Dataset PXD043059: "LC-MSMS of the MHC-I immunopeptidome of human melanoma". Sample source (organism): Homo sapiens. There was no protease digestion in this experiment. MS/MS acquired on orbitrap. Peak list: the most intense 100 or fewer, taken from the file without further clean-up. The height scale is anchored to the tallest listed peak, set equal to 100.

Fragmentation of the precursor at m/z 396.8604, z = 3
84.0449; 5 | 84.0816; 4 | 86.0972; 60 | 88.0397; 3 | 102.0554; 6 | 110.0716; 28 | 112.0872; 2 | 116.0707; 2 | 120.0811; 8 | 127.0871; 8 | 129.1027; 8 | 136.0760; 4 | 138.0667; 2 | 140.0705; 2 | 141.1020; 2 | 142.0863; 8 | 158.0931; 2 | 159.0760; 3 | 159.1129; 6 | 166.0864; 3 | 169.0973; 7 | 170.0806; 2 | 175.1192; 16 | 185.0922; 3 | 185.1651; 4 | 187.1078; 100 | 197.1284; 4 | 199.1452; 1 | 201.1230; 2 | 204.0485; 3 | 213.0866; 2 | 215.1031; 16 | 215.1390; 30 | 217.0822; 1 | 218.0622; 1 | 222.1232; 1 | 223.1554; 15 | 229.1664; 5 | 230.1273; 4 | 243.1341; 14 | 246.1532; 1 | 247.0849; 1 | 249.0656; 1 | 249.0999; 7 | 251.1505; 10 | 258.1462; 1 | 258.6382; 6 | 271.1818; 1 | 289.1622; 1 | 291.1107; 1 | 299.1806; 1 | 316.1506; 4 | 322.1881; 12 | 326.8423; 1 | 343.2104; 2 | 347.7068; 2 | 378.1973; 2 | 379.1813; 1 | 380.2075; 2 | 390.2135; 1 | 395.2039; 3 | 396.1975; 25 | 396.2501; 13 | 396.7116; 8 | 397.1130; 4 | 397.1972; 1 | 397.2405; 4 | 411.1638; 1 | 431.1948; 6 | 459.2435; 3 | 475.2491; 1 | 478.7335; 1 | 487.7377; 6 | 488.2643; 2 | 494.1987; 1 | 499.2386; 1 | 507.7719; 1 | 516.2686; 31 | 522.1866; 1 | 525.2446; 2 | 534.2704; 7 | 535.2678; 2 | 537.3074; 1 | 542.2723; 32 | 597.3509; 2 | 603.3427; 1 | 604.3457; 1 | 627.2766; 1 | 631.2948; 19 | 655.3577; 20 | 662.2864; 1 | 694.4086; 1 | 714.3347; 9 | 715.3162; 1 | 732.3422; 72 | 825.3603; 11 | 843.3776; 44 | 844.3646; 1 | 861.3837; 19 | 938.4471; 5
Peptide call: DVLETDGHFR (confidence 0.99)
PTMs: none
Intensity explained: 65%
Bond coverage: 8 of 9
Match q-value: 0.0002
Protein: Nucleobindin-1 (NUCB1, Q02818)
Protein positions: 60-69
Organism: Homo sapiens
Ions assigned: 84.0449 (imm(E-18)) | 86.0972 (imm(L/I)) | 88.0397 (a1) | 102.0554 (imm(E)) | 110.0716 (imm(H)) | 112.0872 (imm(R-17)) | 120.0811 (imm(F)) | 158.0931 (y1-17) | 175.1192 (y1) | 187.1078 (a2) | 215.1031 (b2) | 215.1390 (LE-28 internal) | 217.0822 (TD internal) | 230.1273 (y3^2+) | 243.1341 (LE internal) | 258.6382 (y4^2+) | 316.1506 (y5^2+) | 322.1881 (y2) | 411.1638 (TDGH internal) | 431.1948 (y7^2+) | 459.2435 (y3) | 478.7335 (y8-18^2+) | 487.7377 (y8^2+) | 499.2386 (y4-17) | 516.2686 (y4) | 631.2948 (y5) | 714.3347 (y6-18) | 715.3162 (y6-17) | 732.3422 (y6) | 843.3776 (y7-18) | 844.3646 (y7-17) | 861.3837 (y7)